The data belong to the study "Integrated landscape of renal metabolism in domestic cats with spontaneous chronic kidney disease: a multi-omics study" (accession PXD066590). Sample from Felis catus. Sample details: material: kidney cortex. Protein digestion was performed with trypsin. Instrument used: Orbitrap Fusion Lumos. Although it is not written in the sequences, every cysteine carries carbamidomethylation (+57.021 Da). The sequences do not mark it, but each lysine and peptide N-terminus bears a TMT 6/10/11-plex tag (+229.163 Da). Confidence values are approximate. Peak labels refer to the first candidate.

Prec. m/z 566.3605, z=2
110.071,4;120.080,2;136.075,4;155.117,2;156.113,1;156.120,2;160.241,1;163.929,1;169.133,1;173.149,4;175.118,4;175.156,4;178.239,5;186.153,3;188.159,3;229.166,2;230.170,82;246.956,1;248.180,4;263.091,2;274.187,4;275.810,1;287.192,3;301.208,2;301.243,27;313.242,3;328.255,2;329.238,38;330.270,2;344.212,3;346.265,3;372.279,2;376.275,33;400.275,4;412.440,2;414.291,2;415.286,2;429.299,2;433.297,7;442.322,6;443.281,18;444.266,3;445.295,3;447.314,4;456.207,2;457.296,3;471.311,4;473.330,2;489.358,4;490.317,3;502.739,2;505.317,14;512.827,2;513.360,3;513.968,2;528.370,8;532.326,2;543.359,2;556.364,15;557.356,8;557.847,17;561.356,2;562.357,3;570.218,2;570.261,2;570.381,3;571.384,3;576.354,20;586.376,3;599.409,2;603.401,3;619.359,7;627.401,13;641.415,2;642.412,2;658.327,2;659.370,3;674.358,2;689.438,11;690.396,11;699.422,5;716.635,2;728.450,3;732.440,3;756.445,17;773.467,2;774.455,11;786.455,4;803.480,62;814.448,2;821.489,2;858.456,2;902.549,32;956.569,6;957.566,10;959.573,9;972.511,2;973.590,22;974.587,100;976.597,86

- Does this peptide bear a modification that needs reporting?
  Negative.

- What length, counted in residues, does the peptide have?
  A total of 7 residues.

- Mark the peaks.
  376.275 is y1 +K, 433.297 is y2 +G, 490.317 is y3 +G, 561.356 is y4 +A, 690.396 is y5 +E, 803.480 is y6 +L, 329.238 is b1 +V, 442.322 is b2 +L, 699.422 is b5 +EAG, 756.445 is b6 +G, 415.286 is y2-H2O, 786.455 is y6-NH3, 301.243 is a1, 728.450 is a6, 557.356 is prec-H2O++, 557.847 is prec-NH3++, 230.170 is whole tag

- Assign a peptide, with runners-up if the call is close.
  VLEAGGK
Assignment confidence: fairly high
Not ruled out: VLDAAGK - very low
Different peptides fit this precursor.